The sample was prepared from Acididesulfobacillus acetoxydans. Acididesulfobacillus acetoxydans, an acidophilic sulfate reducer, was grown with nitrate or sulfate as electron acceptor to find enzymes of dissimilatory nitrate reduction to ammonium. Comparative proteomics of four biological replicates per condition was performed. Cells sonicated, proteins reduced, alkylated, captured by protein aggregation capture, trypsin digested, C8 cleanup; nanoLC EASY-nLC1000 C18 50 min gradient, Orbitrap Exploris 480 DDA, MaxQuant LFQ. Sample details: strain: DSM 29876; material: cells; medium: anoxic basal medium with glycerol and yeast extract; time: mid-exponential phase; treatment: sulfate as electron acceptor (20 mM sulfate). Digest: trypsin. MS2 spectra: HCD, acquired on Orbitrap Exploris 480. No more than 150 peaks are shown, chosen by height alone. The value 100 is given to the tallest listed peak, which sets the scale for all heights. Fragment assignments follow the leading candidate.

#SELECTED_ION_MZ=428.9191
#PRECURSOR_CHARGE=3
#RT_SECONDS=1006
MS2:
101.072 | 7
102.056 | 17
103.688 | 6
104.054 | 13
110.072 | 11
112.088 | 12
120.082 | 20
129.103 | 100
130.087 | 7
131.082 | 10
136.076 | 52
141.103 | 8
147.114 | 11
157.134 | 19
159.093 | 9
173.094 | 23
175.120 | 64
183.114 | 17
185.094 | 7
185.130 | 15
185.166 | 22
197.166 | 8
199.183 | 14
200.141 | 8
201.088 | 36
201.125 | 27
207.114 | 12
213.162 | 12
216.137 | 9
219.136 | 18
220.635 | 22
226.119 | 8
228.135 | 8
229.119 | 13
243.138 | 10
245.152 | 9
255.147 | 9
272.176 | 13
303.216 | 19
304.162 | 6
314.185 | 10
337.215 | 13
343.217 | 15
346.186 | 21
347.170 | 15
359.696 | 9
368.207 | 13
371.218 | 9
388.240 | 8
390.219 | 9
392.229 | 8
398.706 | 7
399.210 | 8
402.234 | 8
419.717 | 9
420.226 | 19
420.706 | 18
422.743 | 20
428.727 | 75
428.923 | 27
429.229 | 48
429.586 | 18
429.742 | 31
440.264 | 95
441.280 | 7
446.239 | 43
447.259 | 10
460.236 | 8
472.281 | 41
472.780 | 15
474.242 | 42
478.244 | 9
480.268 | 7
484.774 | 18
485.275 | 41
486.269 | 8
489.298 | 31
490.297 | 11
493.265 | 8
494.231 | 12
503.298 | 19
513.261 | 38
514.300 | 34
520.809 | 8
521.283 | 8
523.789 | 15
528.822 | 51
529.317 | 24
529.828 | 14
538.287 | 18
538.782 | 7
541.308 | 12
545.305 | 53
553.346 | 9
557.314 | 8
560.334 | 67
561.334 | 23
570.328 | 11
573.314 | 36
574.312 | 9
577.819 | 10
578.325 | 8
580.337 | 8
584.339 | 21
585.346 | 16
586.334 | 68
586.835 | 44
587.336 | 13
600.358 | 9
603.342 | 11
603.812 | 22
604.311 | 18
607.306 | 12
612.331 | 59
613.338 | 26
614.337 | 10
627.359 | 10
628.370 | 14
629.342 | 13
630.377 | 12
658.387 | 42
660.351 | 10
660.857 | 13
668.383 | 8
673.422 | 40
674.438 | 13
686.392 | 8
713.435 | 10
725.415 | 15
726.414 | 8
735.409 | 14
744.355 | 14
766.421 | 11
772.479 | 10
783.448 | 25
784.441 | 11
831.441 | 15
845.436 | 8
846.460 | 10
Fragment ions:
a2 101.072
Imm-M 104.054
Imm-R-NH3 112.088
Imm-W 159.093
y1 175.120
y3(2+) 245.152
y2 303.216
y5(2+) 337.215
b8-NH3(2+) 390.219
y3 489.298
y3 M+1 490.297
b5 513.261
y4 560.334
y4 M+1 561.334
y9-NH3(2+) 570.328
a6 584.339
a6 M+1 585.346
b6 612.331
b6 M+1 613.338
b6 M+2 614.337
y5 673.422
b7 725.415
b7 M+1 726.414
y6 772.479
Peptide: GARPMVLAWKR (high, 99%)
Calculated mass: 1283.7285 Da | Error: +5.4 ppm | Cleavages seen: 6 of 10 | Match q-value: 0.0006 | Observed mass: 1283.735 Da
Probable co-eluting peptide: LNKFPLVQNGR (3+), giving b2 228.135, y3 346.186, y4 474.242, b4 503.298, y5 573.314, b5 600.358, b6 713.435, y7 783.448